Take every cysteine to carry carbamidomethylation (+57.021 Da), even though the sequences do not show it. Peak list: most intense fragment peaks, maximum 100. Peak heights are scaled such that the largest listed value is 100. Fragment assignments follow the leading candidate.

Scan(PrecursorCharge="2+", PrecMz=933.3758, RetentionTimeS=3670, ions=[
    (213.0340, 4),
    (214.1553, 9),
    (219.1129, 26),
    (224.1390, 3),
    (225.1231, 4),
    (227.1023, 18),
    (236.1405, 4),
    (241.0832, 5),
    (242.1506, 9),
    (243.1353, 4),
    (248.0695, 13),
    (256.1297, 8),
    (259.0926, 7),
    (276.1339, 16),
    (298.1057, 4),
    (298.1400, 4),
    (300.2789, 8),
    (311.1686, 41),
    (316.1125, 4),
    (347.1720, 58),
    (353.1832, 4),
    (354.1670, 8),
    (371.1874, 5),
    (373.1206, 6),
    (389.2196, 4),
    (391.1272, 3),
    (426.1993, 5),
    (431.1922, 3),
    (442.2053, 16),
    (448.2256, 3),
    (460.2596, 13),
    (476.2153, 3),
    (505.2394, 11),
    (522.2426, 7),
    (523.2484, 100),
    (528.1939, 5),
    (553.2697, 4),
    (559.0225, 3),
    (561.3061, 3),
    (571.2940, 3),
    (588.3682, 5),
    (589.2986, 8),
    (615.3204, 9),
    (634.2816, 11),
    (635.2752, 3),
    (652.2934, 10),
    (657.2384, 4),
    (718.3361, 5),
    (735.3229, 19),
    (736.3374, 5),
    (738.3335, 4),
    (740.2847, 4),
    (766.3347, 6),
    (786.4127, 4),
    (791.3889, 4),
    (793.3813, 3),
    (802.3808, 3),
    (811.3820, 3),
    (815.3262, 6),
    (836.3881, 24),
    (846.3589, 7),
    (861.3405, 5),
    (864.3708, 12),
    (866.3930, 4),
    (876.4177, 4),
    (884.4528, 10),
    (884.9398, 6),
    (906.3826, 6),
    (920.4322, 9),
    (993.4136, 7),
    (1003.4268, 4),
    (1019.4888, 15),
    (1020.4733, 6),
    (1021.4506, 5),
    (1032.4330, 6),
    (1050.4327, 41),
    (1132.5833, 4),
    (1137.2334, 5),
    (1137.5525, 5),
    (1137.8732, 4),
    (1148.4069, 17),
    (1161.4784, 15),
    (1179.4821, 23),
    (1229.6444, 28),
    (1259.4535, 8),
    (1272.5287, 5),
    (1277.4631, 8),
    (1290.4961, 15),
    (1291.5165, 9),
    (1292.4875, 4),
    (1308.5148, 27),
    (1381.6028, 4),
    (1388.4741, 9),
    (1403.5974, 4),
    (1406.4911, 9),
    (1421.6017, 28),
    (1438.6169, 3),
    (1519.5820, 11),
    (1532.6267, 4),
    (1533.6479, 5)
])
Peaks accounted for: {"311.1686": "y2", "426.1993": "y3", "523.2484": "y4", "652.2934": "y5", "1148.4069": "y9", "1277.4631": "y10", "1406.4911": "y11", "1519.5820": "y12", "219.1129": "b2", "347.1720": "b3", "460.2596": "b4", "589.2986": "b5", "718.3361": "b6", "505.2394": "y4-H2O", "634.2816": "y5-H2O", "635.2752": "y5-NH3", "735.3229": "y6-H3PO4", "864.3708": "y7-H3PO4", "993.4136": "y8-H3PO4", "1050.4327": "y9-H3PO4", "1179.4821": "y10-H3PO4", "1259.4535": "y10-H2O", "1308.5148": "y11-H3PO4", "1388.4741": "y11-H2O", "1421.6017": "y12-H3PO4", "815.3262": "y13-H2O++", "571.2940": "b5-H2O", "561.3061": "a5", "214.1553": "int QL-CO", "225.1231": "int LE-H2O", "227.1023": "int EP", "241.0832": "int EE-H2O", "242.1506": "int QL", "243.1353": "int LE", "259.0926": "int EE", "276.1339": "int FQ", "298.1057": "int EEG-H2O", "316.1125": "int EEG", "373.1206": "int PDC", "389.2196": "int FQL"}
Best hit: AFQLEEGEET(+79.97)EPDCK(+4.03) (very strong)
Calculated mass: 1864.7376 Da
Intensity explained: 61%
Backbone bonds with an ion: 9 of 14
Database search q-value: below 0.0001
Source protein: Coilin (COIL, P38432)
Precursor neutral mass: 1864.737 Da

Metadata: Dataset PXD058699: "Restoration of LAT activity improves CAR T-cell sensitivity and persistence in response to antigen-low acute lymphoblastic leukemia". This one is from Homo sapiens. Recorded for this sample: strain: Jurkat (CD22BBz CAR clone) co-incubated with NALM6; material: cells; time: 15 min co-incubation; extract: phosphopeptides (TiO2 and Fe-NTA enrichment); fraction: high pH fraction 5. Proteins were subjected to digestion with trypsin. Run on Q Exactive HF-X, fragmented with HCD.